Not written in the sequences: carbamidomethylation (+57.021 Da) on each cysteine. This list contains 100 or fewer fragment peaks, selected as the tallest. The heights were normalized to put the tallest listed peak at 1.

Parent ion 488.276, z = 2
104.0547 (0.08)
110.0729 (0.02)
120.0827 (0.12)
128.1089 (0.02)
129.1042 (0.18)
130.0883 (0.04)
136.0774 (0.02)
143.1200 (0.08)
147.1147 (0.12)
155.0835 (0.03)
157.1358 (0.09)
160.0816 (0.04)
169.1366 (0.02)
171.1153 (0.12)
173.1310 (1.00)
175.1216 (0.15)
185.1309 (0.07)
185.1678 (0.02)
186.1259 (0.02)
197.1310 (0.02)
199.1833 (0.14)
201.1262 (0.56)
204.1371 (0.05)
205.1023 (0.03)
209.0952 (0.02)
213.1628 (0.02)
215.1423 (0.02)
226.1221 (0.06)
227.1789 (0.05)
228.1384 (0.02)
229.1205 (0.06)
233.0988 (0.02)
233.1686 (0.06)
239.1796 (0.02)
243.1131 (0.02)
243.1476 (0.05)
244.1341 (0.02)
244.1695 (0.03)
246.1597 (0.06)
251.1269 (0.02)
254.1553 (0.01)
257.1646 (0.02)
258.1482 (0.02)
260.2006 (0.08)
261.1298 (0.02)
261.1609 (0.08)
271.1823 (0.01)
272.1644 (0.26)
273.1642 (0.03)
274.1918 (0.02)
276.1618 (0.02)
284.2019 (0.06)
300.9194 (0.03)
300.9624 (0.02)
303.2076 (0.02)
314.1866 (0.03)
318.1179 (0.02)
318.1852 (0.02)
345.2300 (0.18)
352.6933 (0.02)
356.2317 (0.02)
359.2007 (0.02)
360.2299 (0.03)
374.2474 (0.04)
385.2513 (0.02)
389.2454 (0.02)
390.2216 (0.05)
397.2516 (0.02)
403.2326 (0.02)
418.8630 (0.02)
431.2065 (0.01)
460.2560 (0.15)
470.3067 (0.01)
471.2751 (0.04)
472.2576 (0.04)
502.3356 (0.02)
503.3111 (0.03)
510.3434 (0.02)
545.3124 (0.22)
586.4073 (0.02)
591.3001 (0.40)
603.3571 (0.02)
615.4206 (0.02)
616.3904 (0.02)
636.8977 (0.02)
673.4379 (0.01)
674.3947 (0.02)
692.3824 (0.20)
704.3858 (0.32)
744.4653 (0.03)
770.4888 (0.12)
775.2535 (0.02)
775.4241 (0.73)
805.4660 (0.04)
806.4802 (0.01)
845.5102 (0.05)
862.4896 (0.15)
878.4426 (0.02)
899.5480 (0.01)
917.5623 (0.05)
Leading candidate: SLALMDAVR (99%)
Elemental formula: C41H74N12O13S | Cleavages seen: 7 of 8 | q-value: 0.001 | Residues whose order the peaks leave open: S1-L2
Explained peaks:
104.0547: immonium M
143.1200: int AV-CO
157.1358: int LA-CO
171.1153: int AV
173.1310: a2
175.1216: y1
185.1309: int LA
201.1262: b2
244.1695: a3
254.1553: b3-H2O
257.1646: y2-NH3
272.1644: b3
274.1918: y2
318.1179: int MDA
345.2300: y3
352.6933: y6^2
385.2513: b4
460.2560: y4
591.3001: y5
704.3858: y6
775.4241: y7

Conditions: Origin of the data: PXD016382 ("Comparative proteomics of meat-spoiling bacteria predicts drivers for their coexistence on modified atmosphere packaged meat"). The sample: material: bacterial cells; medium: meat simulation medium; time: exponential growth phase. Digestion: trypsin. Fragmentation: HCD; instrument: Q Exactive HF-X.